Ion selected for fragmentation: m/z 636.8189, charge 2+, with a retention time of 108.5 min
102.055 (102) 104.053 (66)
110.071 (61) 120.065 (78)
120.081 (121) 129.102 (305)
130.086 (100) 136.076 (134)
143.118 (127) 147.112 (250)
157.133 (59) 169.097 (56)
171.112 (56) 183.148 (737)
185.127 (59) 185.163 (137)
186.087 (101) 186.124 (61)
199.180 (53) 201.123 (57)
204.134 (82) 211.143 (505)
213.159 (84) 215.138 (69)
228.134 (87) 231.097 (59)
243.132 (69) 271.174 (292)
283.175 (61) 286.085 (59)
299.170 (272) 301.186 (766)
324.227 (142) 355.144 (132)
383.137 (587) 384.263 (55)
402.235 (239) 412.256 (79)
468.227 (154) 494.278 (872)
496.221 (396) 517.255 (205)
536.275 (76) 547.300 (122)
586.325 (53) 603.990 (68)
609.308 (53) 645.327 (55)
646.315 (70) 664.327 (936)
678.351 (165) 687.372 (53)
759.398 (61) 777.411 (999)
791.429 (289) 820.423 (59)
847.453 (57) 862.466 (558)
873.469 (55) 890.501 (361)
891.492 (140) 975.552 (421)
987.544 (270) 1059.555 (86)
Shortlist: {"C[Pyro-carbamidomethyl]AAPLLFDTPGK": "70%"}
Identified fragments: 777.41 -> y(7), 664.33 -> y(6), 494.28 -> y(9) 2+, 301.19 -> y(3), 183.15 -> internal-PL-CO, 383.14 -> b(4), 211.14 -> internal-PL, 496.22 -> b(5), 890.50 -> y(8), 129.10 -> y(1)-H2O, 987.54 -> y(9), 147.11 -> y(1), 402.24 -> y(4), 517.26 -> y(5), 468.23 -> a(5), 324.23 -> internal-PLL, 355.14 -> a(4), 120.08 -> immonium F, 130.09 -> y(1)-NH3, 204.13 -> y(2), 646.32 -> y(6)-H2O, 283.18 -> y(3)-H2O, 759.40 -> y(7)-H2O, 186.12 -> y(2)-H2O, 286.09 -> b(3), 169.10 -> internal-AP, 873.47 -> y(8)-NH3, 687.37 -> internal-PLLFDT, 609.31 -> b(6), 586.33 -> internal-PLLFD

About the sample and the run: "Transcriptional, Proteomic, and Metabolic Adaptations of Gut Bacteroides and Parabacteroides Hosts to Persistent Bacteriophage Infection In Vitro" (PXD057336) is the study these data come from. Digested with trypsin. Which instrument and fragmentation? Orbitrap Exploris 480 and HCD.